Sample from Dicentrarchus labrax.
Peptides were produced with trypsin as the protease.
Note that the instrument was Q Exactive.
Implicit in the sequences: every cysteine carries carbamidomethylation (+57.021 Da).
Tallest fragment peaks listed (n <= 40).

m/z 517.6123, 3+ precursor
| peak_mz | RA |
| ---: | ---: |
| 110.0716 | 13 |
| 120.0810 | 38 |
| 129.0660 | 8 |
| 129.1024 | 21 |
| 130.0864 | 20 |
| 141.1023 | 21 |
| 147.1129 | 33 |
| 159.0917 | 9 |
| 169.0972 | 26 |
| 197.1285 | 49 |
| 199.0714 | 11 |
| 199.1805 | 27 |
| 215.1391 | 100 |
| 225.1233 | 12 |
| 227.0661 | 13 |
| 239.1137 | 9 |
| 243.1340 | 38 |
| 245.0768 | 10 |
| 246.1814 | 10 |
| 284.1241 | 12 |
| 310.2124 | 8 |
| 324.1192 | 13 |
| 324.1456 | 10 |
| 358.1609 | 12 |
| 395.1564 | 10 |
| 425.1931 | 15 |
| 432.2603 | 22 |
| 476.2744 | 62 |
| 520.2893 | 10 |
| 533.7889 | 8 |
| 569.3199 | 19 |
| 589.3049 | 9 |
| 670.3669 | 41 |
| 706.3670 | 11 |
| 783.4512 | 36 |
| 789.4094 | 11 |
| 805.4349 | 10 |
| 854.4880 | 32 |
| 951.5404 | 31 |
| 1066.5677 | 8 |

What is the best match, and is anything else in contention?
#1 ELIEDPALTHWVK | firm

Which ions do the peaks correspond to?
- a2, 215.14
- y8^2+, 476.27
- y5, 670.37
- b2, 243.13
- y6, 783.45
- y1, 147.11
- y7, 854.49
- y8, 951.54
- internal PA, 169.10
- y3, 432.26
- y1-18, 129.10
- internal PA-28, 141.10
- y1-17, 130.09
- y4, 569.32
- internal THW, 425.19
- internal ED-18, 227.07
- immonium H, 110.07
- internal IED, 358.16
- b2-18, 225.12
- internal DPA, 284.12
- internal PALTHW, 706.37
- internal HW, 324.15
- internal ED, 245.08
- y2, 246.18
- internal PALTH, 520.29
- immonium W, 159.09
- internal TH, 239.11
- y10-18^2+, 589.30
- y9, 1066.57
- y9^2+, 533.79